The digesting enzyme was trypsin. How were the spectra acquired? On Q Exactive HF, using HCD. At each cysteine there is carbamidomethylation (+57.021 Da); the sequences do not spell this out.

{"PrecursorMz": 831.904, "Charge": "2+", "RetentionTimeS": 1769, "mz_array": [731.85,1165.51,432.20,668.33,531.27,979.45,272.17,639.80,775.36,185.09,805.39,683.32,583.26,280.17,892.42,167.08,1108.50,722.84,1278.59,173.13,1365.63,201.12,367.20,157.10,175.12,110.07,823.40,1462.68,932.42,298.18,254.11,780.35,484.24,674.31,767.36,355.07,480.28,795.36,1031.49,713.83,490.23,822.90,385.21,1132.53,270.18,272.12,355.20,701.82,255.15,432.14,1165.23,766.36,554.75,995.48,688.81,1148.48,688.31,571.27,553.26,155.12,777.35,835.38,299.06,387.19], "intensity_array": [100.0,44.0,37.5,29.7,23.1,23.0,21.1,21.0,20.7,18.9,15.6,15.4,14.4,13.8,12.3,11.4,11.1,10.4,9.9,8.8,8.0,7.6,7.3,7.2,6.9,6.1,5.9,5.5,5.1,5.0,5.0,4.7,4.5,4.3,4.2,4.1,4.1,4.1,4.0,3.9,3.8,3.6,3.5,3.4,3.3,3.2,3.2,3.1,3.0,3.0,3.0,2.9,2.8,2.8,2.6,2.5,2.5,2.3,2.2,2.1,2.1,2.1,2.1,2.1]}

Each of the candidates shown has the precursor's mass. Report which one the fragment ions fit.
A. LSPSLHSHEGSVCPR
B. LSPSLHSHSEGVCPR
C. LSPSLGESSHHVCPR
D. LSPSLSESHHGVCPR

C, sequence LSPSLGESSHHVCPR. b and y ion matches: 17 for A, 17 for B, 24 for C and 17 for D.

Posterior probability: 0.99
Fragment matches: immonium H = 110.07 | int(SP-CO) = 157.10 | int(SP-H2O) = 167.08 | a2 = 173.13 | y1 = 175.12 | int(SP) = 185.09 | b2 = 201.12 | int(SPS-H2O) = 254.11 | y2-NH3 = 255.15 | a3 = 270.18 | int(SPS) = 272.12 | y2 = 272.17 | b3-H2O = 280.17 | b3 = 298.18 | int(PSLG) = 355.20 | b4-H2O = 367.20 | b4 = 385.21 | int(SLGE) = 387.19 | y3 = 432.20 | b5-H2O = 480.28 | int(PSLGE) = 484.24 | y8++ = 490.23 | y4 = 531.27 | y9++ = 554.75 | int(PSLGES) = 571.27 | y10++ = 583.26 | y11++ = 639.80 | y5 = 668.33 | y12-H2O++ = 674.31 | y12++ = 683.32 | y13-H2O++ = 722.84 | y13++ = 731.85 | y14-H2O++ = 766.36 | y14++ = 775.36 | y6 = 805.39 | prec-H2O++ = 822.90 | prec-H2O++ iso1 = 823.40 | y7 = 892.42 | y8 = 979.45 | b10 = 995.48 | y9 = 1108.50 | b11 = 1132.53 | y10-NH3 = 1148.48 | y10 = 1165.51 | y12 = 1365.63 | y13 = 1462.68